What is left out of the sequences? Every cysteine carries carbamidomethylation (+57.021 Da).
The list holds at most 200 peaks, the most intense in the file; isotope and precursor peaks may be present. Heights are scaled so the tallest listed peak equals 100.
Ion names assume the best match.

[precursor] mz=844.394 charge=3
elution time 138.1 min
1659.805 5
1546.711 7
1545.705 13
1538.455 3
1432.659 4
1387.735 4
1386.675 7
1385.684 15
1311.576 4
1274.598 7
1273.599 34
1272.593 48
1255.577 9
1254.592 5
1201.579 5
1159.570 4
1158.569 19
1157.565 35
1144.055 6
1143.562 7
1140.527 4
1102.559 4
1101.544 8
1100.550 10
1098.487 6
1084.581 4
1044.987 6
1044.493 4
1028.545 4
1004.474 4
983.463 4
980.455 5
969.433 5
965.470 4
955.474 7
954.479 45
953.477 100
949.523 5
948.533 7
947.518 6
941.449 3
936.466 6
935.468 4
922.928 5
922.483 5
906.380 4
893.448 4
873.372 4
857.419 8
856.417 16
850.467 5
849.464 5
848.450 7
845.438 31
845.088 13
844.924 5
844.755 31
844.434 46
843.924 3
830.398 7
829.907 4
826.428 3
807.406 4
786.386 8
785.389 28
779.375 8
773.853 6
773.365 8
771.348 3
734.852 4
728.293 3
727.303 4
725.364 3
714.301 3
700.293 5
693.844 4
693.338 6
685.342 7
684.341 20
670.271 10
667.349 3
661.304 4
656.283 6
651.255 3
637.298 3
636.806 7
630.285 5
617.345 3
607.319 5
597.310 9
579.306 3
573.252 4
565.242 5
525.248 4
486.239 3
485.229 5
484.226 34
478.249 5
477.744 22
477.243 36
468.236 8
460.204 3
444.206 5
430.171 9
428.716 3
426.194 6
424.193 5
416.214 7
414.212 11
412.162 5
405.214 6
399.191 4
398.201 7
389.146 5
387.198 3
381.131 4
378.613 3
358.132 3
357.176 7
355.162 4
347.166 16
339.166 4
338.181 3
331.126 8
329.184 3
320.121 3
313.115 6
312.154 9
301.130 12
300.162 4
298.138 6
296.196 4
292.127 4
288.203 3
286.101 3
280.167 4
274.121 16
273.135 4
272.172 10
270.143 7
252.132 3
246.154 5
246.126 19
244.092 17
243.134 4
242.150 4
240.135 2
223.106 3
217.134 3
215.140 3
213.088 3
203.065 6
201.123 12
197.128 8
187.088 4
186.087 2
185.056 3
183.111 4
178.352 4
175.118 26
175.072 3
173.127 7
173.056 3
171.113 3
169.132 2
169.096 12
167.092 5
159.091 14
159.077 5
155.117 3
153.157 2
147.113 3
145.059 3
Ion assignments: y1 (175.118), y3 (347.166), y4 (484.226), y5 (597.310), y6 (684.341), y7 (785.389), y8 (856.417), y8^2 (428.716), y9 (953.477), y9^2 (477.243), y10 (1100.550), y11 (1157.565), y12 (1272.593), y12^2 (636.806), y13 (1385.684), y13^2 (693.338), y14 (1545.705), y14^2 (773.365), y15^2 (829.907), y16^2 (922.928), y18^2 (1044.493), b3 (244.092), b4 (331.126), b5 (444.206), b6 (573.252), b8 (873.372), y5-H2O (579.306), y9-H2O (935.468), y9-NH3 (936.466), y9-H2O^2 (468.236), y11-NH3 (1140.527), y12-H2O (1254.592), y12-NH3 (1255.577), b4-H2O (313.115), b5-H2O (426.194), b7-NH3 (670.271), b9-NH3 (969.433), a5 (416.214), int. N(deam)G-CO (145.059), int. PA (169.096), int. N(deam)G (173.056), int. SL-CO (173.127), int. DS-CO (175.072), int. SL-H2O (183.111), int. DS-H2O (185.056), int. SL (201.123), int. DS (203.065), int. LE-CO (215.140), int. LE (243.134), int. LC-CO (246.126), int. PAT-H2O (252.132), int. PAT (270.143), int. NW-CO (273.135), int. LC (274.121), int. NW (301.130), int. N(deam)GF (320.121), int. SIH (338.181), int. LEN-H2O (339.166), int. LEN (357.176), int. CIN(deam) (389.146), int. ENW-H2O (412.162), int. NWL (414.212), int. ENW (430.171), int. PATSIH (607.319), imm(W) (159.091), y9^2 iso1 (477.744), y9^2 iso2 (478.249), y4 iso1 (485.229), y6 iso1 (685.342), y13^2 iso1 (693.844), y7 iso1 (786.386), y8 iso1 (857.419), y9 iso1 (954.479), y9 iso2 (955.474), y18^2 iso1 (1044.987), y10 iso1 (1101.544), y11 iso1 (1158.569), y11 iso2 (1159.570), y12 iso1 (1273.599), y12 iso2 (1274.598), y14 iso1 (1546.711)
Interpretation: GADSLENWLCIN(deam)GFPATSIHGDR
Assignment confidence: very strong
Chemical formula: C109H163N31O37S
Monoisotopic mass: 2530.1547 Da
Matched intensity: 65%
Bonds covered: 19 of 22
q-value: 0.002
Order not shown by the fragments: G1-D3, G21-D22

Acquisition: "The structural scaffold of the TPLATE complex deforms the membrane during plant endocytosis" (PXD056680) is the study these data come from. The biological material was derived from Arabidopsis thaliana. Cleaved with trypsin.